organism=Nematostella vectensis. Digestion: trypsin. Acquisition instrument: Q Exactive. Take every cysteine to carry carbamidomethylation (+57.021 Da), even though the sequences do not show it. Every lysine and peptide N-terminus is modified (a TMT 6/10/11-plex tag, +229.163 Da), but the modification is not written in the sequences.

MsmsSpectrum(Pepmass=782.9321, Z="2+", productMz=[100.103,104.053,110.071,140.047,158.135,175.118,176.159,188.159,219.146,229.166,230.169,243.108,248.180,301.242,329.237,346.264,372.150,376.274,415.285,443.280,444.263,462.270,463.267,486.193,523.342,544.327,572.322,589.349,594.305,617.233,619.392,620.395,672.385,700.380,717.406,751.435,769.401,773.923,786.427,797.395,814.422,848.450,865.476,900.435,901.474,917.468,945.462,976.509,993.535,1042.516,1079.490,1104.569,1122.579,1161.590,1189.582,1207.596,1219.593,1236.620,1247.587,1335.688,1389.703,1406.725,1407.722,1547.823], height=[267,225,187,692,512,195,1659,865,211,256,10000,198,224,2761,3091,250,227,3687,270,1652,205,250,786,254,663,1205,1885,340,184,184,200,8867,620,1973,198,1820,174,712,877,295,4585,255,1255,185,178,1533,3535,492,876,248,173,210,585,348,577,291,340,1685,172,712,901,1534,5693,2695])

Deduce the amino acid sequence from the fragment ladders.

The precursor sits at m/z 782.9321 with charge 2+, so the neutral mass is 1563.850 Da.

y ladder (C-terminus first), start = water + proton (19.018):
y1 376.274: +357.256 = K(+229.16)
y2 523.342: +147.068 = F
y3 620.395: +97.053 = P
y4 751.435: +131.040 = M
y5 865.476: +114.041 = N
y6 993.535: +128.059 = Q
y7 1122.579: +129.044 = E
y8 1236.620: +114.041 = N
Going from the last y ion to the whole peptide (MH+): 328.24 = V with the terminal +229.16

b ladder, starting at 1.007 for a proton, read from the N-terminus:
b1 329.237: +328.230 = V with the terminal +229.16
b2 443.280: +114.043 = N
b3 572.322: +129.042 = E
b4 700.380: +128.058 = Q
b5 814.422: +114.042 = N
b6 945.462: +131.040 = M
b7 1042.516: +97.054 = P
b8 1189.582: +147.066 = F
Gap between the last b ion and the whole peptide (MH+, less water): 357.26 = K(+229.16)

Spectrum assigned to VNEQNMPFK (calc. 1563.848 Da).

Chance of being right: 0.99
Ion assignments:
mz,ion
104.053,Imm-M
230.169,intact tag
243.108,QN internal
301.242,a1
329.237,b1
372.150,NEQ internal
376.274,y1
415.285,a2
443.280,b2
486.193,NEQN internal
523.342,y2
544.327,a3
572.322,b3
620.395,y3
672.385,a4
700.380,b4
751.435,y4
773.923,prec-18^2+
786.427,a5
797.395,b5-17
814.422,b5
848.450,y5-17
865.476,y5
917.468,a6
945.462,b6
976.509,y6-17
993.535,y6
1042.516,b7
1104.569,y7-18
1122.579,y7
1161.590,a8
1189.582,b8
1219.593,y8-17
1236.620,y8